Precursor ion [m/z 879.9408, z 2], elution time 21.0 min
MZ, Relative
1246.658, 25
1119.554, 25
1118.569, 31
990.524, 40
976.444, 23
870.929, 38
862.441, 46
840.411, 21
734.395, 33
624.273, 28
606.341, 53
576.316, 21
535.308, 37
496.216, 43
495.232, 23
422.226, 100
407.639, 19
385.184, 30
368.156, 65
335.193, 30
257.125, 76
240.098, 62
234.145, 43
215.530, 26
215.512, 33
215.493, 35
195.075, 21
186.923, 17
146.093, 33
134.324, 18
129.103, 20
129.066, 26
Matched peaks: 234.145 [y2 +SK], 335.193 [y3 +T], 422.226 [y4 +S], 535.308 [y5 +L], 606.341 [y6 +A], 734.395 [y7 +Q], 990.524 [y9 +QQ], 1118.569 [y10 +Q], 1246.658 [y11 +Q], 257.125 [b2 +QQ], 385.184 [b3 +Q], 129.103 [y1-H2O], 240.098 [b2-NH3], 368.156 [b3-NH3], 495.232 [b4-H2O], 496.216 [b4-NH3], 624.273 [b5-NH3], 870.929 [precursor-H2O²⁺]
Peptide call: QQQQQQQQQALSTSK
How sure: almost certain
Lower-ranked matches: none
Modifications: none | Monoisotopic mass: 1757.8656 Da | Share of listed intensity explained: 68% | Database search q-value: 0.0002 | From protein: Chromodomain-helicase-DNA-binding protein 1 homolog, putative (PF3D7_1023900, Q8IJG6) | Position in protein: 790-804 | Measured neutral mass: 1757.867 Da

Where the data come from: Source species: Plasmodium falciparum 3D7. Conditions of this sample: strain: 3D7. Peptides were generated by digestion with trypsin. MS instrument: Q Exactive HF-X | fragmentation: HCD.